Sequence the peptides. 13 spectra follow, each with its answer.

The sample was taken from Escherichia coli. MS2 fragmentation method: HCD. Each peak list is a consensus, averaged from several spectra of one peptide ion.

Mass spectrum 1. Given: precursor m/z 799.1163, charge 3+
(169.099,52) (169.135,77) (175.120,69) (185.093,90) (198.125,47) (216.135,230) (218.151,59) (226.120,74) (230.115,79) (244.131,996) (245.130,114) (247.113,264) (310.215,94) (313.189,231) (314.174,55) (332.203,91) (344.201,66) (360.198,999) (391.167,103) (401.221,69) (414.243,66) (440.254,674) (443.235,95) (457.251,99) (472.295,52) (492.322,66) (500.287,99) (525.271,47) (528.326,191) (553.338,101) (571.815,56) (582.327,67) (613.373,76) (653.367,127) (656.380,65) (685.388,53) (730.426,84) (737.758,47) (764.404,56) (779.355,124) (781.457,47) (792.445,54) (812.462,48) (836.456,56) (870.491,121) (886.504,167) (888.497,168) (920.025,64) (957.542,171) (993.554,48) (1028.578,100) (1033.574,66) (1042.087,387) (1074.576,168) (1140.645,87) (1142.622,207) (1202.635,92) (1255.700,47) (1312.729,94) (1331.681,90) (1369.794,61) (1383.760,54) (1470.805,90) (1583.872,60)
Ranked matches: {"PSKPFVGVLSAGINAASPNKELAK": 0.99}
Elemental formula: C108H179N29O32 | Monoisotopic mass: 2394.3271 Da | Order not fixed by the main ion series: P1-S2, G7-V8, S17-L22, A23-K24
Assigned peaks: b2 = 185.09, y2 = 218.15, internal AAS = 230.12, b3 = 313.19, internal ELA = 314.17, internal PFV = 344.20, internal PFVG = 401.22, internal KPFV = 472.30, internal PFVGV = 500.29, y11++ = 571.82, internal PNKEL = 582.33, internal PFVGVL = 613.37, internal PNKELA = 653.37, b6 = 656.38, y6-NH3 = 685.39, y22+++ = 737.76, y7-H2O = 781.46, y16++ = 792.45, y18++ = 870.49, y8 = 886.50, y19++ = 920.03, y9 = 957.54, y20++ = 993.55, y10 = 1028.58, y21-NH3++ = 1033.57, y21++ = 1042.09, b12 = 1140.65, y11 = 1142.62, y12 = 1255.70, y13 = 1312.73, y14 = 1383.76, y15 = 1470.81, y16 = 1583.87

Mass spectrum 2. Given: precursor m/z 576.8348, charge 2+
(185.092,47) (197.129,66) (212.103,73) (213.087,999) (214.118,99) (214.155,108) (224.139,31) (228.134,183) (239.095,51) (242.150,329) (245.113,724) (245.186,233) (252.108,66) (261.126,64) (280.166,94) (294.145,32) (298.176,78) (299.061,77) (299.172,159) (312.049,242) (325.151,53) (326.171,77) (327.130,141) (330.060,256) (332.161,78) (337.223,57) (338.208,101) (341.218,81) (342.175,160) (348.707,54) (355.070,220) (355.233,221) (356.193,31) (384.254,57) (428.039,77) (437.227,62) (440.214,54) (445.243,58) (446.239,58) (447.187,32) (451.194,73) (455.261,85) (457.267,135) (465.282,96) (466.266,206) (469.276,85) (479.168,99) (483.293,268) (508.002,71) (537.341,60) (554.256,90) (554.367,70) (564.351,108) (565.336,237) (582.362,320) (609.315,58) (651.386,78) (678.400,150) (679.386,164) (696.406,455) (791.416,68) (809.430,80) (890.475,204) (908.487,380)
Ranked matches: {"QLIQVNPDIL": 0.99}
Elemental formula: C52H89N13O16 | Monoisotopic mass: 1151.6550 Da | Order not fixed by the main ion series: Q1-L2, P7-D8
Assigned peaks: internal PD-CO = 185.09, internal NP = 212.10, internal PD = 213.09, internal VN = 214.12, a2 = 214.16, b2-H2O = 224.14, internal QV = 228.13, b2 = 242.15, y2 = 245.19, internal PDI = 326.17, internal NPD = 327.13, b3-H2O = 337.22, b3-NH3 = 338.21, internal IQV = 341.22, internal QVN = 342.18, b3 = 355.23, internal NPDI = 440.21, internal IQVN = 455.26, y4 = 457.27, b4-H2O = 465.28, b4-NH3 = 466.27, b4 = 483.29, a5 = 554.37, b5-H2O = 564.35, b5-NH3 = 565.34, b5 = 582.36, b6-H2O = 678.40, b6-NH3 = 679.39, b6 = 696.41, b8-H2O = 890.48, b8 = 908.49

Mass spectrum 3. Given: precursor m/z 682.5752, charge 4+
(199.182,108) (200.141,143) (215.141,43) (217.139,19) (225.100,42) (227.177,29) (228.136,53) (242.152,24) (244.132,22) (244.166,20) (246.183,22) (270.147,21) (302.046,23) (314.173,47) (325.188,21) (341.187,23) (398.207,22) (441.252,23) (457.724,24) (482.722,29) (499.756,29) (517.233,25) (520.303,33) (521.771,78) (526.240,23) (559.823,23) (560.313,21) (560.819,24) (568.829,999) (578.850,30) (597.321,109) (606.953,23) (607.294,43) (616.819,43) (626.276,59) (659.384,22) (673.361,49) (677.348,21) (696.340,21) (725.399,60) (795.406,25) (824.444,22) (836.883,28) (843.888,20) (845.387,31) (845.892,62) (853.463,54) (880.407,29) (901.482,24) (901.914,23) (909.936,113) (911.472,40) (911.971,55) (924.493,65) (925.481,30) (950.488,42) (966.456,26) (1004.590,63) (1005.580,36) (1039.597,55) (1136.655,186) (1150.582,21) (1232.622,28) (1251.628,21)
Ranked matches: {"RAHFSYSDSAEMLSGNSDLNEKLR": 0.90}
Elemental formula: C114H179N35O41S | Monoisotopic mass: 2726.2718 Da | Order not fixed by the main ion series: R1-D8, A10-E11, S14-L19, N20-R24
Assigned peaks: y3-NH3++ = 200.14, b8++ = 482.72, b9-H2O++ = 517.23, b9++ = 526.24, y11++ = 616.82, b11++ = 626.28, y5 = 659.38, y12++ = 673.36, y11 = 1232.62

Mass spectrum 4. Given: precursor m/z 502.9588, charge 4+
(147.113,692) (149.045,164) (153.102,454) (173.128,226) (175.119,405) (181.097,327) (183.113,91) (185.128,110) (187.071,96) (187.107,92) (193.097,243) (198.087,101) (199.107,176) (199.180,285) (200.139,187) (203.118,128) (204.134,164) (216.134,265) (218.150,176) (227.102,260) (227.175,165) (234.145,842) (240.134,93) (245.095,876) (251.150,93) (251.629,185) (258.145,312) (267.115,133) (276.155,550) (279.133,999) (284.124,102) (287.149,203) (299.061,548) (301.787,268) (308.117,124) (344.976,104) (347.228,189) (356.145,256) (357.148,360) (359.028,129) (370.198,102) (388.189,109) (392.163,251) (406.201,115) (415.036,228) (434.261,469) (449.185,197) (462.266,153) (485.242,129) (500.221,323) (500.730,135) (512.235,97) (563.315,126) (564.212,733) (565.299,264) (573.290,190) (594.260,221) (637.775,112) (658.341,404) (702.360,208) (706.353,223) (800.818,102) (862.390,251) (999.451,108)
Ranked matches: {"PM[Oxidation]FGDNGSGMHC[Carbamidomethyl]HMSLSK": 0.99}
Elemental formula: C81H125N25O27S4 | Monoisotopic mass: 2007.8060 Da | Order not fixed by the main ion series: P1-M2, N6-G7, G9-M10
Assigned peaks: y1 = 147.11, b2-CH4SO = 181.10, y2-H2O = 216.13, y2 = 234.15, b2 = 245.10, y3 = 347.23, internal HMS = 356.15, b3 = 392.16, y4 = 434.26, b4 = 449.19, b5-CH4SO = 500.22, b5 = 564.21, y5 = 565.30, y10++ = 594.26, y11++ = 637.78, y6 = 702.36, y15-NH3++ = 800.82, y7 = 862.39, y8 = 999.45

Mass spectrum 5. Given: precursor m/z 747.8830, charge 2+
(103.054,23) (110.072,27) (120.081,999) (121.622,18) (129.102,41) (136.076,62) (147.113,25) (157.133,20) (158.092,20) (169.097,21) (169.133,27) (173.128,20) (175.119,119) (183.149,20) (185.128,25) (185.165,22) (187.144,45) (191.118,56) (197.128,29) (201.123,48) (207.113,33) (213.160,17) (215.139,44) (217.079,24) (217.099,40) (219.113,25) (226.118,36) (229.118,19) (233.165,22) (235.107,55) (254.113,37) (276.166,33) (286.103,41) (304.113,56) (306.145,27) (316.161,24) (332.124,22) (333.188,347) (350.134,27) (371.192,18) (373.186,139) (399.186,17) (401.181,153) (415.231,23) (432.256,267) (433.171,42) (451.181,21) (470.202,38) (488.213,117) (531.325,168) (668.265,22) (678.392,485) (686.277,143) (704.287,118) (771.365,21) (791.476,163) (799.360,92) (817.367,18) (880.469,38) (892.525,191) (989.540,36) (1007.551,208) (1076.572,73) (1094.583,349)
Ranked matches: {"Q[Gln->pyro-Glu]AAFSDTIFVVGTR": 0.99}
Elemental formula: C68H103N17O21 | Monoisotopic mass: 1493.7514 Da | Order not fixed by the main ion series: Q1-A3
Assigned peaks: immonium F = 120.08, y1-NH3 = 158.09, y1 = 175.12, internal TI-CO = 187.14, internal AF-CO = 191.12, internal TI-H2O = 197.13, internal FS-CO = 207.11, internal TI = 215.14, internal DT = 217.08, internal FS-H2O = 217.10, internal AF = 219.11, a3 = 226.12, internal FS = 235.11, b3 = 254.11, y2 = 276.17, internal SDT-H2O = 286.10, internal SDT = 304.11, internal AFS = 306.15, y3-NH3 = 316.16, internal FSD-H2O = 332.12, y3 = 333.19, internal FSD = 350.13, a4 = 373.19, b4 = 401.18, y4-NH3 = 415.23, y4 = 432.26, internal FSDT = 451.18, b5-H2O = 470.20, b5 = 488.21, y5 = 531.33, y6 = 678.39, b7-H2O = 686.28, b7 = 704.29, y7 = 791.48, b8-H2O = 799.36, b8 = 817.37, y8 = 892.53, y9-H2O = 989.54, y9 = 1007.55, y10-H2O = 1076.57, y10 = 1094.58

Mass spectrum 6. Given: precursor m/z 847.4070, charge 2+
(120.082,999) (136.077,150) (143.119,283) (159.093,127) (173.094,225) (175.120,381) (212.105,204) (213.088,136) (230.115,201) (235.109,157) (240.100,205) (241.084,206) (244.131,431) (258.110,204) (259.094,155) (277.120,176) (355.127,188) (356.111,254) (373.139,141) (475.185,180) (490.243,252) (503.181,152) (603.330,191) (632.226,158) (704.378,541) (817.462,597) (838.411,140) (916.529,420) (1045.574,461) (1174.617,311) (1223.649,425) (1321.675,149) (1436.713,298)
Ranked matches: {"QEDFEEVITLWER": 0.99}
Elemental formula: C76H112N18O26 | Monoisotopic mass: 1692.7995 Da | Order not fixed by the main ion series: Q1-E2, W11-E12
Assigned peaks: immonium F = 120.08, immonium W = 159.09, y1 = 175.12, a2 = 230.12, b2-H2O = 240.10, b2-NH3 = 241.08, b2 = 258.11, internal EE = 259.09, internal FE = 277.12, b3-H2O = 355.13, b3-NH3 = 356.11, b3 = 373.14, y3 = 490.24, b4-NH3 = 503.18, y4 = 603.33, b5-NH3 = 632.23, y5 = 704.38, y6 = 817.46, p-H2O++ = 838.41, y7 = 916.53, y8 = 1045.57, y9 = 1174.62, y10 = 1321.68, y11 = 1436.71

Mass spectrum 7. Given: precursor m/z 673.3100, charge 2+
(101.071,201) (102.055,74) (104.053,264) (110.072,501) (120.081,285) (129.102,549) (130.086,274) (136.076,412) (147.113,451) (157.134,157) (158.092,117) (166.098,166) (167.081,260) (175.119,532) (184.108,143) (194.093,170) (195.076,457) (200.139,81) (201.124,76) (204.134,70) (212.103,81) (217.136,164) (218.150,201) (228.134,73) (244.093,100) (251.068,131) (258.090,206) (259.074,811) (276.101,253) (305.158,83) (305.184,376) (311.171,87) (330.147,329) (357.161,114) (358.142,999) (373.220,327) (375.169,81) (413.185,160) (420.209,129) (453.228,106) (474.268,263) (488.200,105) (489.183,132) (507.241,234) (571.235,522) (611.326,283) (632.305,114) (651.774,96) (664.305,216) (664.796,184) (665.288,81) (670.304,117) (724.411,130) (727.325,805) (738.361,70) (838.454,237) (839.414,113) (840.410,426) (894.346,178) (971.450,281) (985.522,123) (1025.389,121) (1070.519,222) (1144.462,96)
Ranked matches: {"QM[Oxidation]VMIGYSDSAK": 0.99}
Elemental formula: C56H92N14O20S2 | Monoisotopic mass: 1344.6054 Da | Order not fixed by the main ion series: Q1-M2
Assigned peaks: a1 = 101.07, immonium M = 104.05, y1-H2O = 129.10, y1-NH3 = 130.09, immonium Y = 136.08, y1 = 147.11, y2-H2O = 200.14, y2-NH3 = 201.12, b2-CH4SO = 212.10, y2 = 218.15, b2-H2O = 258.09, b2-NH3 = 259.07, b2 = 276.10, y3 = 305.18, b3-CH4SO = 311.17, b3-H2O = 357.16, b3-NH3 = 358.14, b3 = 375.17, y4 = 420.21, b4-H2O = 488.20, b4-NH3 = 489.18, y5 = 507.24, p-H2O++ = 664.31, p-NH3++ = 664.80, p-NH3++ isotope = 665.29, y6 = 670.30, y7 = 727.33, y8 = 840.41, y9 = 971.45, y10 = 1070.52

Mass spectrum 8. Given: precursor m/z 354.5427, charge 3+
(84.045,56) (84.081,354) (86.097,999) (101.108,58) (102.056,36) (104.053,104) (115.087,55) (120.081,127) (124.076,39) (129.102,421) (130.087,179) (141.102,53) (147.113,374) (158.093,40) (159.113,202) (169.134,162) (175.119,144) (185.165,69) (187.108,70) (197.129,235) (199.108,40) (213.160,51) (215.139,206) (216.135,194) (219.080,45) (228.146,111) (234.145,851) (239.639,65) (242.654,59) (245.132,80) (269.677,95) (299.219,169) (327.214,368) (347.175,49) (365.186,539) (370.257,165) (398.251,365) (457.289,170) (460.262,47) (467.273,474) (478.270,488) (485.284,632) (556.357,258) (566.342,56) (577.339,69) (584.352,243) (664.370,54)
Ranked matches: {"RAVASVLMSK": 0.99}
Elemental formula: C45H84N14O13S | Monoisotopic mass: 1060.6063 Da | Order not fixed by the main ion series: R1-A2
Assigned peaks: immonium K-NH3 = 84.08, immonium L/I = 86.10, immonium K = 101.11, immonium M = 104.05, y1-H2O = 129.10, y1-NH3 = 130.09, y1 = 147.11, internal SV-CO = 159.11, internal VL-CO = 185.17, internal SV = 187.11, internal VL = 213.16, y2-H2O = 216.14, internal MS = 219.08, b2 = 228.15, y2 = 234.15, y4++ = 239.64, internal LM = 245.13, a3 = 299.22, b3 = 327.21, y3-H2O = 347.18, y3 = 365.19, a4 = 370.26, b4 = 398.25, a5 = 457.29, y4-H2O = 460.26, b5-H2O = 467.27, y4 = 478.27, b5 = 485.28, a6 = 556.36, b6-H2O = 566.34, y5 = 577.34, b6 = 584.35, y6 = 664.37

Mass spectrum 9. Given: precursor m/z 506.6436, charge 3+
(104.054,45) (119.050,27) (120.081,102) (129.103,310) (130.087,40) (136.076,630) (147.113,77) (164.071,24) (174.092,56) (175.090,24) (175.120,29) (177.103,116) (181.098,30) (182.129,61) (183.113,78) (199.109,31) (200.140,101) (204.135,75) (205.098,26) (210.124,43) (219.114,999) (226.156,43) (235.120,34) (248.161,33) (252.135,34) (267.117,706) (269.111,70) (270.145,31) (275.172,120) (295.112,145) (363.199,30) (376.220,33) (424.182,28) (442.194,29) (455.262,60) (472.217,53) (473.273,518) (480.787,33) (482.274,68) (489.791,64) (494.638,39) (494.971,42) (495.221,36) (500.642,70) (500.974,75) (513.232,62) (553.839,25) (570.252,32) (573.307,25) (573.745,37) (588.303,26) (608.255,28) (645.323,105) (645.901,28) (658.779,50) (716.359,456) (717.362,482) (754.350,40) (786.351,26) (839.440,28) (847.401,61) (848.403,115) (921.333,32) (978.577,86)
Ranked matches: {"QVLAKPGTIKPHTK": 0.90}
Elemental formula: C69H120N20O18 | Monoisotopic mass: 1516.9089 Da | Order not fixed by the main ion series: Q1-V2, L3-A4, P6-K10, P11-H12
Assigned peaks: y1-H2O = 129.10, y1-NH3 = 130.09, y1 = 147.11, a2 = 200.14, b2-H2O = 210.12, y2 = 248.16, y9-H2O++ = 480.79, y4 = 482.27, y9++ = 489.79, p-H2O+++ = 500.64, p-NH3+++ = 500.97, y10++ = 553.84, y12++ = 645.90, y9 = 978.58

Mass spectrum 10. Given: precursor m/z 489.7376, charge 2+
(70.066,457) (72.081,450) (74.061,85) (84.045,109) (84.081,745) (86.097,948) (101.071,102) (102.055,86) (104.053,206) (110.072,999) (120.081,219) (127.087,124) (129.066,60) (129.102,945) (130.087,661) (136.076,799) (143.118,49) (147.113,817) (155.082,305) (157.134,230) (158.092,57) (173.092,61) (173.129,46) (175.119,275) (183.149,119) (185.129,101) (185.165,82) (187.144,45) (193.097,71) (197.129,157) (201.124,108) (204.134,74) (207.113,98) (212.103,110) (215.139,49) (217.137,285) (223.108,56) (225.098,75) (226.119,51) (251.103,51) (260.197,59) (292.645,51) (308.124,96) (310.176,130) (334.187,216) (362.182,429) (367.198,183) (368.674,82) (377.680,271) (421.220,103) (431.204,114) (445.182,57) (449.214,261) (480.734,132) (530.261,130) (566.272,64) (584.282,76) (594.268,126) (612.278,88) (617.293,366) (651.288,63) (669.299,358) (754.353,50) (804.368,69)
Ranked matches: {"Q[Gln->pyro-Glu]LHSYGYK": 0.99}
Elemental formula: C46H63N11O13 | Monoisotopic mass: 977.4607 Da | Order not fixed by the main ion series: Q1-L2
Assigned peaks: a1 = 84.05, immonium K-NH3 = 84.08, immonium L/I = 86.10, immonium H = 110.07, y1-H2O = 129.10, y1-NH3 = 130.09, immonium Y = 136.08, y1 = 147.11, a2 = 197.13, b2-H2O = 207.11, internal SY-CO = 223.11, internal HS = 225.10, internal SY = 251.10, internal SYG = 308.12, y2 = 310.18, a3 = 334.19, b3 = 362.18, y3 = 367.20, y6-H2O++ = 368.67, y6++ = 377.68, a4 = 421.22, b4-H2O = 431.20, internal HSYG = 445.18, b4 = 449.21, p-H2O++ = 480.73, y4 = 530.26, a5 = 584.28, b5-H2O = 594.27, b5 = 612.28, y5 = 617.29, b6-H2O = 651.29, b6 = 669.30, y6 = 754.35

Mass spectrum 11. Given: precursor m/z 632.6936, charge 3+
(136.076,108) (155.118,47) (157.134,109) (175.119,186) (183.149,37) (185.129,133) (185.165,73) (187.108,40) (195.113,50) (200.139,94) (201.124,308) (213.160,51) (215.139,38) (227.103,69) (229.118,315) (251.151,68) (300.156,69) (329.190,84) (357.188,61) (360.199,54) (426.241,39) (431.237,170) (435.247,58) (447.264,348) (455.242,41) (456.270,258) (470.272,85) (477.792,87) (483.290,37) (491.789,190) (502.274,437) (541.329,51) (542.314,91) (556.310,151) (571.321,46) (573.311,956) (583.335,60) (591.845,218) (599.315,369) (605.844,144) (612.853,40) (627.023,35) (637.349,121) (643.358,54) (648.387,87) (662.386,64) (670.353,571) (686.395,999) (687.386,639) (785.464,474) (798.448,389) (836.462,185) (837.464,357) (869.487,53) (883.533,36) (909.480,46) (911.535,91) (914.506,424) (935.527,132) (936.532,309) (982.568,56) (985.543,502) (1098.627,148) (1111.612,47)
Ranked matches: {"RAELEAKLAEVLAAANAR": 0.99}
Elemental formula: C81H142N26O26 | Monoisotopic mass: 1895.0589 Da | Order not fixed by the main ion series: R1-E3, N16-A17
Assigned peaks: internal LA-CO = 157.13, y1 = 175.12, internal LA = 185.13, internal VL-CO = 185.17, internal AK = 200.14, internal EV-CO = 201.12, internal VL = 213.16, internal EV = 229.12, internal AEV = 300.16, a3 = 329.19, b3 = 357.19, y3 = 360.20, y4 = 431.24, b8-H2O++ = 447.26, b8++ = 456.27, b4 = 470.27, b9++ = 491.79, y5 = 502.27, b10++ = 556.31, a5 = 571.32, y6 = 573.31, b5 = 599.32, b11++ = 605.84, p-NH3+++ = 627.02, b12++ = 662.39, b6 = 670.35, y7 = 686.40, y8 = 785.46, b7 = 798.45, a8 = 883.53, b8 = 911.54, y9 = 914.51, b9 = 982.57, y10 = 985.54, y11 = 1098.63, b10 = 1111.61

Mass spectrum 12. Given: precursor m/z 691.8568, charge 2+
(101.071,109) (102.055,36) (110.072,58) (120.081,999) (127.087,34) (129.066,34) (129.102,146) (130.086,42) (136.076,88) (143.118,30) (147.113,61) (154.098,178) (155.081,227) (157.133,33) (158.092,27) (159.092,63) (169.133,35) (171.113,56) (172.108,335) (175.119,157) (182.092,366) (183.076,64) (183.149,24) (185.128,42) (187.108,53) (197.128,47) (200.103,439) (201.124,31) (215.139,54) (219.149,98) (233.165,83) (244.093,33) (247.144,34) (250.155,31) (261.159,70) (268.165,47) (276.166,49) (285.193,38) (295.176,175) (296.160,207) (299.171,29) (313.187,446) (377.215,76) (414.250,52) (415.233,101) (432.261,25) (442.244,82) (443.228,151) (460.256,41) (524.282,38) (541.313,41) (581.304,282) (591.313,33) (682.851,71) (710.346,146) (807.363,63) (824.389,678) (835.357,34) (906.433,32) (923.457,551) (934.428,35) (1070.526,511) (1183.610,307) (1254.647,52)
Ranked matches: {"QALFVNEGFTTR": 0.99}
Elemental formula: C62H95N17O19 | Monoisotopic mass: 1381.6990 Da | Order not fixed by the main ion series: none
Assigned peaks: a1 = 101.07, immonium E = 102.06, immonium F = 120.08, internal AL-CO = 157.13, y1-NH3 = 158.09, a2 = 172.11, y1 = 175.12, b2-H2O = 182.09, b2-NH3 = 183.08, internal AL = 185.13, b2 = 200.10, internal FV-CO = 219.15, internal LF-CO = 233.17, internal NE = 244.09, internal FV = 247.14, internal LF = 261.16, y2 = 276.17, a3 = 285.19, b3-H2O = 295.18, b3-NH3 = 296.16, b3 = 313.19, y3 = 377.22, a4 = 432.26, b4-H2O = 442.24, b4-NH3 = 443.23, b4 = 460.26, y4 = 524.28, b5-H2O = 541.31, y5 = 581.30, p-H2O++ = 682.85, y6 = 710.35, y7-NH3 = 807.36, y7 = 824.39, y8-NH3 = 906.43, y8 = 923.46, y9 = 1070.53, y10 = 1183.61, y11 = 1254.65

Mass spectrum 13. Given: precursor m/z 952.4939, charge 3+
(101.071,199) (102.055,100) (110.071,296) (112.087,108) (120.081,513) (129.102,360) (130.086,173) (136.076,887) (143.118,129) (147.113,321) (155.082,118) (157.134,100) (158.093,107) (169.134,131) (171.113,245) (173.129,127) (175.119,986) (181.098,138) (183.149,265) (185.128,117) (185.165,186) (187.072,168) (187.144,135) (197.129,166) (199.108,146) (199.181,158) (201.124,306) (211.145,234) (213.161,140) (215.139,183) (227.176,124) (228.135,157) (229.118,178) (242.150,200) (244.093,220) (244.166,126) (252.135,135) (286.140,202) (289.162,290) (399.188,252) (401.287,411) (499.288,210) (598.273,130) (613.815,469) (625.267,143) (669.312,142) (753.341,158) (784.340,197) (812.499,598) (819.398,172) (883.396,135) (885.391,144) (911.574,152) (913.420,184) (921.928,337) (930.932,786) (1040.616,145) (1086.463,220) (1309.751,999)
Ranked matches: {"PLEEEADTSNYALIPTAEVPLTNLVR": 0.90}
Elemental formula: C126H203N31O44 | Monoisotopic mass: 2854.4600 Da | Order not fixed by the main ion series: P1-L2, S9-N10, Y11-I14, P15-A17, P20-V25
Assigned peaks: immonium E = 102.06, immonium R-NH3 = 112.09, immonium Y = 136.08, y1-NH3 = 158.09, y1 = 175.12, a2 = 183.15, b2 = 211.15, internal PTAE = 399.19, b5 = 598.27, b6 = 669.31, b7 = 784.34, y7 = 812.50, b8 = 885.39, y8 = 911.57, y9 = 1040.62, b10 = 1086.46, y12 = 1309.75